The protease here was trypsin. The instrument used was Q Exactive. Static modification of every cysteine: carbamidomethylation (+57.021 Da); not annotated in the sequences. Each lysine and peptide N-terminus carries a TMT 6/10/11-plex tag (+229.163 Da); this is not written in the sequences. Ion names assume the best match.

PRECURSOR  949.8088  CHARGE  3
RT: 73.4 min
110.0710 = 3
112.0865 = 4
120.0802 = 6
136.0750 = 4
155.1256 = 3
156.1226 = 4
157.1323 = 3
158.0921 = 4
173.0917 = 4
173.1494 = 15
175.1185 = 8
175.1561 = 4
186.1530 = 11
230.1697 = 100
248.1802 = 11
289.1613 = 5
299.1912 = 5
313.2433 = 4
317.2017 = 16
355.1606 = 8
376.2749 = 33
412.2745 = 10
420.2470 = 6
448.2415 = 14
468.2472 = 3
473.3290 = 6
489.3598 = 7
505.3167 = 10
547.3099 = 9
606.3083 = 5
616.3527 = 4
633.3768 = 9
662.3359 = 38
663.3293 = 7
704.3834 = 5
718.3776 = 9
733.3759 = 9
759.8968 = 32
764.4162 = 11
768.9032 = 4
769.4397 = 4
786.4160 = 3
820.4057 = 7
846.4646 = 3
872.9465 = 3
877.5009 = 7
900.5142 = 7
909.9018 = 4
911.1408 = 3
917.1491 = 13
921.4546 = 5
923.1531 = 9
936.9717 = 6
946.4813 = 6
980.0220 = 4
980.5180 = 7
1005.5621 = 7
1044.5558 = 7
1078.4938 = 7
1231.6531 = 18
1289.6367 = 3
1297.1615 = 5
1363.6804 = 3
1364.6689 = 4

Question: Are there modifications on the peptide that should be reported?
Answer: Yes. Present: phosphorylation on T10.

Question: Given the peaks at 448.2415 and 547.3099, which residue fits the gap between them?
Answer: A gap of 99.0684 fits valine (V), residue mass 99.0684.

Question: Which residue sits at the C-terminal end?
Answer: K, that is, lysine.

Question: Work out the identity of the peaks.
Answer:
m/z 376.2749: y1 +K
m/z 505.3167: y2 +E
m/z 633.3768: y3 +Q
m/z 764.4162: y4 +M
m/z 877.5009: y5 +I
m/z 1005.5621: y6 +Q
m/z 1231.6531: y8 +PE
m/z 317.2017: b1 +S
m/z 448.2415: b2 +M
m/z 547.3099: b3 +V
m/z 662.3359: b4 +D
m/z 733.3759: b5 +A
m/z 820.4057: b6 +S
m/z 1078.4938: b8 +EE
m/z 718.3776: b9++ +K
m/z 616.3527: y3-NH3
m/z 1044.5558: y14-H3PO4++
m/z 759.8968: b10-H3PO4++
m/z 872.9465: b12-H3PO4++
m/z 936.9717: b13-H3PO4++
m/z 420.2470: a2
m/z 917.1491: prec-H3PO4+++
m/z 355.1606: PEQ internal
m/z 468.2472: PEQI internal
m/z 230.1697: intact tag

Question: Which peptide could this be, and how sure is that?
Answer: SMVDASEEKT[+79.9663]PEQIMQEK (99%)

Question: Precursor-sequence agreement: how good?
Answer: Computed m/z 949.8090, giving -0.2 ppm error.

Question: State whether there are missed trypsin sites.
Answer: After K9; 1 in total.

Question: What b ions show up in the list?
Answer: b1, b2, b3, b4, b5, b6, b8 and b9.